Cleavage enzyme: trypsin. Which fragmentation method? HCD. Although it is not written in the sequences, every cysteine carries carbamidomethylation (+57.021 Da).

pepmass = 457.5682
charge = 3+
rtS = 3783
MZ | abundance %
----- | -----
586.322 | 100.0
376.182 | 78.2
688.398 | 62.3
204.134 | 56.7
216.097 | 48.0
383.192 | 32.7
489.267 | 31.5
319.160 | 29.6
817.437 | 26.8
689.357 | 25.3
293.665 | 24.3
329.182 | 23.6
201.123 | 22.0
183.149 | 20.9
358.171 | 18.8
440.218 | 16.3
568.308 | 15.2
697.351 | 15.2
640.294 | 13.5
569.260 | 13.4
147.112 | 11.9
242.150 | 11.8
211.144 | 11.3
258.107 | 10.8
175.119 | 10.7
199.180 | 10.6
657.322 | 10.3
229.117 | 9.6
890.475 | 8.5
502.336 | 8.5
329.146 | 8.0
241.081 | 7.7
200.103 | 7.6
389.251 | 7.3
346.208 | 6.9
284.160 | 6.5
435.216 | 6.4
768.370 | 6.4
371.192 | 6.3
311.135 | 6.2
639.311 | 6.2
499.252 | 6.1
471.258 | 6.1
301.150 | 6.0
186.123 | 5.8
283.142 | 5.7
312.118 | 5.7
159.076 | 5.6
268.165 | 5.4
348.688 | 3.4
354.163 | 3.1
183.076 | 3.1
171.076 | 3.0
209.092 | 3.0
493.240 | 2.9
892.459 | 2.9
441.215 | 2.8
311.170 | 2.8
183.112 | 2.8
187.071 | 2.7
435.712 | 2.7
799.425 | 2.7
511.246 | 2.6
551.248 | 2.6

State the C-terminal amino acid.
K = lysine.

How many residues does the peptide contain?
Peptide length = 13 residues.

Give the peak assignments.
147.112 y1 +K; 204.134 y2 +G; 319.160 y3 +N(deam); 376.182 y4 +G; 489.267 y5 +L; 586.322 y6 +P; 293.665 y6^2; 216.097 b2 +TN; 329.182 b3 +L; 657.322 b6 +QEA; 186.123 y2-H2O; 301.150 y3-H2O; 358.171 y4-H2O; 697.351 y7-NH3; 311.170 b3-H2O; 440.218 b4-NH3; 569.260 b5-NH3; 639.311 b6-H2O; 640.294 b6-NH3; 183.149 internal PL-CO; 200.103 internal AQ; 211.144 internal PL; 242.150 internal LQ; 258.107 internal QE; 268.165 internal PLG; 311.135 internal QEA-H2O; 329.146 internal QEA; 371.192 internal LQE; 383.192 internal PLGN(deam)

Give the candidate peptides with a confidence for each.
TNLQEAQPLGN(deam)GK (prob. 0.99)

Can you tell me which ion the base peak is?
Ion: y6. m/z: 586.322. Corresponds to the last 6 residues (PLGNGK), charge 1+.